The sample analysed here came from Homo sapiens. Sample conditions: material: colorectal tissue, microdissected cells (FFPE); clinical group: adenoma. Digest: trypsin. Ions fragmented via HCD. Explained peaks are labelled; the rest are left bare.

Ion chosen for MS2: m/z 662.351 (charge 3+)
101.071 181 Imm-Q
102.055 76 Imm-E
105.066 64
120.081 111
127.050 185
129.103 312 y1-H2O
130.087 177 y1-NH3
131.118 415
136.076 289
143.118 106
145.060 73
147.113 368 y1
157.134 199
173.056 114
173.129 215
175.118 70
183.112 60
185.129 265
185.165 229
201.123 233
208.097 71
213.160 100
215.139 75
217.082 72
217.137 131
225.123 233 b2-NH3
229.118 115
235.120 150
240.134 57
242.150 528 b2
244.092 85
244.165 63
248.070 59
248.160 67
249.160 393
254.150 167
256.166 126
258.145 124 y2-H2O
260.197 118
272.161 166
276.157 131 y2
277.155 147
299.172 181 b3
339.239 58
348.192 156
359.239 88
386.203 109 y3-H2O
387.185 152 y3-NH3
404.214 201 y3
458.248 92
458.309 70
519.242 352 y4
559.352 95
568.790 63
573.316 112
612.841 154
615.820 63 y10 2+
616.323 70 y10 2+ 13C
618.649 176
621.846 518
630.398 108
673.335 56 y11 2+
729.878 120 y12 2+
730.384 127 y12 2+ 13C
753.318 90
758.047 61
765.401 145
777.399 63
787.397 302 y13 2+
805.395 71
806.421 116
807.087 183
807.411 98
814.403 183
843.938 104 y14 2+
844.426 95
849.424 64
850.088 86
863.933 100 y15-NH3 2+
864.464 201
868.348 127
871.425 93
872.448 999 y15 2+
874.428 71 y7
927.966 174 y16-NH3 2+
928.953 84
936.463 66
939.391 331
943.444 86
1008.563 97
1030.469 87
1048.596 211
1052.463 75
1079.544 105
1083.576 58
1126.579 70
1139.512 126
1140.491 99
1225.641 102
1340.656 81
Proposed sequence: LQGIDLDRTVQQVN(+0.98)QEK
Confidence in the match: 98%
Alternatives: n/a
Modifications: deamidation on N14
Elemental formula: C83H141N25O31
Theoretical neutral mass: 1984.0225 Da
Bonds covered: 11 of 16
Precursor neutral mass: 1984.031 Da
Stretches of unproven order: L1-Q2, R8-V10, Q11-V13